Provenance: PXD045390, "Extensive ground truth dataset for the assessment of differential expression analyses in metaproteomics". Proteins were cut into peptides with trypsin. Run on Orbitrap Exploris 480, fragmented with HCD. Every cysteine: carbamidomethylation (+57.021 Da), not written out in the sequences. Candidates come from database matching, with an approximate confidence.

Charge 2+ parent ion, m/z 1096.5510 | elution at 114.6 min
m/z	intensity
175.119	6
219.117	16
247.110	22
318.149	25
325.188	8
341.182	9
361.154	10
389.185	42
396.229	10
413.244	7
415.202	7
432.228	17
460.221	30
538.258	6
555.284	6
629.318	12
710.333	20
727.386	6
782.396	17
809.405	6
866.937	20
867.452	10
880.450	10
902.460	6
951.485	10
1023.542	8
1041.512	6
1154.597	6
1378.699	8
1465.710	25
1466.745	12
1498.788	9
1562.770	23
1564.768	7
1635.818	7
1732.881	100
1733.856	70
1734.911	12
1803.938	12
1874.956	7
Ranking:
1. M(+15.99)VAAAPGLSAEQVAAVTADFEK	confident
PTMs: oxidation on M1
Share of listed intensity explained: 64%
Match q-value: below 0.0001
Fragment ions: 538.258 y(4), 710.333 y(6), 809.405 y(7), 880.450 y(8), 951.485 y(9), 1378.699 y(13), 1465.710 y(14), 1635.818 y(16), 1732.881 y(17), 866.937 y(17)++, 1803.938 y(18), 902.460 y(18)++, 1874.956 y(19), 247.110 b(2), 318.149 b(3), 389.185 b(4), 460.221 b(5), 727.386 b(8), 325.188 b(4)-CH4SO, 867.452 b(10)-H2O, 219.117 a(2), 432.228 a(5)